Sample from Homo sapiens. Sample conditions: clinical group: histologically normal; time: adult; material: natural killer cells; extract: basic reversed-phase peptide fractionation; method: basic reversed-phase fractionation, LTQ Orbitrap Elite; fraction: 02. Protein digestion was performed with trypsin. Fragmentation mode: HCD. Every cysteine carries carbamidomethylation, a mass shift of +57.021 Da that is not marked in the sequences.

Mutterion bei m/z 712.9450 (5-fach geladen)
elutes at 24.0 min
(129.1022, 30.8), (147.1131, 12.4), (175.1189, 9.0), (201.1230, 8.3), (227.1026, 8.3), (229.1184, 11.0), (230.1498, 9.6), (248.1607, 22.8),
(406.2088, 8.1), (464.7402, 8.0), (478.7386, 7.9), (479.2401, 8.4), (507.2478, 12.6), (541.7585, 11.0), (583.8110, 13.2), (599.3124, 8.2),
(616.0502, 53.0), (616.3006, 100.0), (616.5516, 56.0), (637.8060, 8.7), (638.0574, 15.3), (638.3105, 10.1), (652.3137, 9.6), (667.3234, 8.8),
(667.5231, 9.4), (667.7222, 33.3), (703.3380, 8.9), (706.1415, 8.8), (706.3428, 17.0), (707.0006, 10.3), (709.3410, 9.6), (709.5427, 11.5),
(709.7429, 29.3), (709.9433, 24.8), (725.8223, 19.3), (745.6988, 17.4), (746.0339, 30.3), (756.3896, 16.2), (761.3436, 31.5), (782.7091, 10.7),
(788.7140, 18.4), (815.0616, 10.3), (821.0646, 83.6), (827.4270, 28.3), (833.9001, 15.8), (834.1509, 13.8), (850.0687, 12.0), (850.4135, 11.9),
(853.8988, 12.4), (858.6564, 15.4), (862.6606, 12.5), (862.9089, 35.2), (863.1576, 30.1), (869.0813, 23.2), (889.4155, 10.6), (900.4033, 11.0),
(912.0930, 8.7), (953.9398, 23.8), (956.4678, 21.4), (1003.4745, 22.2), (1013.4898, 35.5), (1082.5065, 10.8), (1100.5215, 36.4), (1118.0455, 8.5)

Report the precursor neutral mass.
Computed: 3559.689 Da. Method: (m/z − 1.00728) × 5.

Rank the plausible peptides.
LDIREEAEGSPETKVEAGKASEDRGEAGGSQETK - confident, 99%

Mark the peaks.
y1-H2O 129.1022
y1 147.1131
a2 201.1230
internal PE 227.1026
b2 229.1184
y2-H2O 230.1498
y2 248.1607
b8^2+ 478.7386
b8^2+ iso1 479.2401
b9^2+ 507.2478
b10-H2O^2+ 541.7585
y32^5+ 667.3234
y32^5+ iso1 667.5231
y32^5+ iso2 667.7222
y7 706.3428
precursor-H2O^5+ 709.3410
precursor-NH3^5+ 709.5427
precursor-NH3^5+ iso1 709.7429
precursor-NH3^5+ iso2 709.9433
y14^2+ 725.8223
y22^3+ 745.6988
y22^3+ iso1 746.0339
b6 756.3896
y15^2+ 761.3436
y23^3+ 788.7140
y24^3+ 821.0646
b7 827.4270
y25^3+ 850.0687
y17^2+ 853.8988
y26^3+ 869.0813
y18^2+ 889.4155
y27^3+ 912.0930
y19^2+ 953.9398
b8 956.4678
y20^2+ 1003.4745
b9 1013.4898
b10-H2O 1082.5065
b10 1100.5215
y22^2+ 1118.0455